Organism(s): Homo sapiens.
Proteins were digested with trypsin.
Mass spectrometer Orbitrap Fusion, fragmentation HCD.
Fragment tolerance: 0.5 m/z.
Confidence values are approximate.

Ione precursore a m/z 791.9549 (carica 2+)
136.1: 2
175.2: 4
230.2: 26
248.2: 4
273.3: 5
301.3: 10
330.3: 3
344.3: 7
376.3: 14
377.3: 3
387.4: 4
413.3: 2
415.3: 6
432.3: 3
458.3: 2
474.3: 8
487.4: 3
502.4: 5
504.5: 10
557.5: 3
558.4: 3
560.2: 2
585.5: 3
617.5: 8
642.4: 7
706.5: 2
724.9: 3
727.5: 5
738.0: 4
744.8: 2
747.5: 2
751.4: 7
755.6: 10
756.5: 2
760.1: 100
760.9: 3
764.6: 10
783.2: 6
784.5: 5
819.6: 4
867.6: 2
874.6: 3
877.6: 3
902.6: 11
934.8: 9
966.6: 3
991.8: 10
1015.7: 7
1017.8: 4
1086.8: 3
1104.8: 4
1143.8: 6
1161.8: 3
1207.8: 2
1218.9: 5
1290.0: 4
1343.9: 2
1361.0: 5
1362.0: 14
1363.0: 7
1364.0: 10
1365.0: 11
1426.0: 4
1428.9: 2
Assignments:
a1: 273.3
b1: 301.3
y1: 376.3
y1 isotope: 377.3
a2: 387.4
b2: 415.3
a3: 474.3
y2-NH3: 487.4
b3: 502.4
y2: 504.5
y3: 617.5
b5: 706.5
y4-NH3: 747.5
y4: 764.6
b6: 819.6
y5: 877.6
y6: 934.8
b7: 966.6
b9: 1207.8
Best hit: [TMT6plex]-ANSM[Oxidation]GLFLQK[TMT6plex]
ID confidence: 99%
Modifications: a TMT 6/10/11-plex tag on the N-terminus, oxidation on M4 and a TMT 6/10/11-plex tag on K10 | Theoretical neutral mass: 1581.8954 Da | Matched intensity: 25% | Bonds covered: 9 of 9 | From protein: Squalene synthase (FDFT1, P37268) | Protein positions: 204-213 | Species: Homo sapiens